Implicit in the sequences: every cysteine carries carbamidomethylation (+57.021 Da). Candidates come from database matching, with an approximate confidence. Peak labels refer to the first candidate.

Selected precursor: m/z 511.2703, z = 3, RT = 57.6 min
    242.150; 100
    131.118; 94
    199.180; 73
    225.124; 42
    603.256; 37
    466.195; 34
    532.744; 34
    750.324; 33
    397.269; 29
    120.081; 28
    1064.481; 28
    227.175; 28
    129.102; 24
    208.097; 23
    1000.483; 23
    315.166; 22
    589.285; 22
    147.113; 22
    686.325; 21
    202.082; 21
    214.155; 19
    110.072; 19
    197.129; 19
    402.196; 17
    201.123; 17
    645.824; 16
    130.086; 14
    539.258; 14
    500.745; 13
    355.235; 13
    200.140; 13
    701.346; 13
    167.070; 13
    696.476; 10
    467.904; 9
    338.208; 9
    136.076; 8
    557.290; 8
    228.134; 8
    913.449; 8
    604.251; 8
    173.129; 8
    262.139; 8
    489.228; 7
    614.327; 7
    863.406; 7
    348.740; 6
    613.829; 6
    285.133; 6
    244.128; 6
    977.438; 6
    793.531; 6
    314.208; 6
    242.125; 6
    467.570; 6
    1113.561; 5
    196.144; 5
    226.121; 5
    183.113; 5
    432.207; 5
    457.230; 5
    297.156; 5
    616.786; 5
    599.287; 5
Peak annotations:
147.113 → y1 +K
262.139 → y2 +D
466.195 → y4 +GM[+15.9949]
603.256 → y5 +H
750.324 → y6 +F
863.406 → y7 +L
432.207 → y7^2
489.228 → y8^2 +N
1064.481 → y9 +S
532.744 → y9^2
589.285 → y10^2 +L
645.824 → y11^2 +L
242.150 → b2 +LQ
355.235 → b3 +L
129.102 → y1-18
130.086 → y1-17
244.128 → y2-18
402.196 → y4-64
539.258 → y5-64
686.325 → y6-64
913.449 → y8-64
457.230 → y8-64^2
1000.483 → y9-64
500.745 → y9-64^2
1113.561 → y10-64
557.290 → y10-64^2
613.829 → y11-64^2
701.346 → y12-17^2
225.124 → b2-17
338.208 → b3-17
214.155 → a2
173.129 → int. LS-28
183.113 → int. LS-18
199.180 → int. LL-28
200.140 → int. NL-28
201.123 → int. LS
202.082 → int. SN
227.175 → int. LL
228.134 → int. NL
285.133 → int. FH
297.156 → int. LSN-18
314.208 → int. LLS
315.166 → int. LSN
110.072 → imm. H
120.081 → imm. F
614.327 → y11-64^2 M+1
Likeliest peptide: LQLLSNLFHGM[+15.9949]DK (prob. 0.99)
Formula: C68H110N18O20S | Theoretical neutral mass: 1530.7864 Da | Error: +1.7 ppm | Bond coverage: 10 of 12 | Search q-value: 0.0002 | Protein match: Eukaryotic translation initiation factor 3 subunit M (Eif3m, Q99JX4) | Species: Mus musculus | Observed mass: 1530.789 Da | Order taken from the database: L1-Q2, G10-M11

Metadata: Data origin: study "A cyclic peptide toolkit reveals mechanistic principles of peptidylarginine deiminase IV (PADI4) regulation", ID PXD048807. Origin (species): Mus musculus. The digestion used trypsin. These are HCD spectra acquired on Q Exactive.